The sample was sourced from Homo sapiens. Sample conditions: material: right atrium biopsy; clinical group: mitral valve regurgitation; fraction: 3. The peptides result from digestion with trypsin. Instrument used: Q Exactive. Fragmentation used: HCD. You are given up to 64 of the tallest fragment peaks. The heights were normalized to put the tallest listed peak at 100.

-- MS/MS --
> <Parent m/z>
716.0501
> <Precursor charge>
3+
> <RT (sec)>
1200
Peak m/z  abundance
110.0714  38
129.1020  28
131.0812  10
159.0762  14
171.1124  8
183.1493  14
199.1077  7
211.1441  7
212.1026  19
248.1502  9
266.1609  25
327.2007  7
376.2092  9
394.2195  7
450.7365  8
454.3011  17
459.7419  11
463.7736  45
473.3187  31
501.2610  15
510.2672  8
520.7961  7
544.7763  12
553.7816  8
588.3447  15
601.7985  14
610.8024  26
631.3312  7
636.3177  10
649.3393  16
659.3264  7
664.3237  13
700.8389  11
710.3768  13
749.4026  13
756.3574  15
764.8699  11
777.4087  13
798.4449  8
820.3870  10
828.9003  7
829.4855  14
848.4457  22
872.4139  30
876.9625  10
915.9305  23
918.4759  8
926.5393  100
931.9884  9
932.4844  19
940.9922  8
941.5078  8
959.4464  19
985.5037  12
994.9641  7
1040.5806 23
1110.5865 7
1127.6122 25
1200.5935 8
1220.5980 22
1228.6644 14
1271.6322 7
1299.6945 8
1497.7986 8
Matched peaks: 473.3187 = y4, 588.3447 = y5 +D, 829.4855 = y7 +IQ, 926.5393 = y8 +P, 463.7736 = y8(2+), 1040.5806 = y9 +N, 520.7961 = y9(2+), 1127.6122 = y10 +S, 1228.6644 = y11 +T, 1299.6945 = y12 +A, 1497.7986 = y14 +PT, 749.4026 = y14(2+), 848.4457 = y16(2+) +PT, 876.9625 = y17(2+) +G, 940.9922 = y18(2+) +Q, 266.1609 = b2 +HK, 394.2195 = b3 +Q, 649.3393 = b6 +GPT, 918.4759 = b9 +PTA, 459.7419 = b9(2+), 510.2672 = b10(2+) +T, 553.7816 = b11(2+) +S, 1220.5980 = b12 +N, 610.8024 = b12(2+), 659.3264 = b13(2+) +P, 129.1020 = y1-H2O, 1110.5865 = y10-NH3, 931.9884 = y18-H2O(2+), 932.4844 = y18-NH3(2+), 248.1502 = b2-H2O, 376.2092 = b3-H2O, 631.3312 = b6-H2O, 450.7365 = b9-H2O(2+), 501.2610 = b10-H2O(2+), 544.7763 = b11-H2O(2+), 601.7985 = b12-H2O(2+), 828.9003 = b16-NH3(2+), 710.3768 = p-NH3(3+), 171.1124 = int. GL, 183.1493 = int. PI-CO, 199.1077 = int. PT, 211.1441 = int. PI, 212.1026 = int. NP, 110.0714 = H immonium
Peptide call: HKQGPTPTATSNPIQDGLRK - confident, 99%
Mods: none
Elemental formula: C91H152N30O30
Precursor error: -0.3 ppm
Matched intensity: 74%
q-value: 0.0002
Neutral mass: 2145.128 Da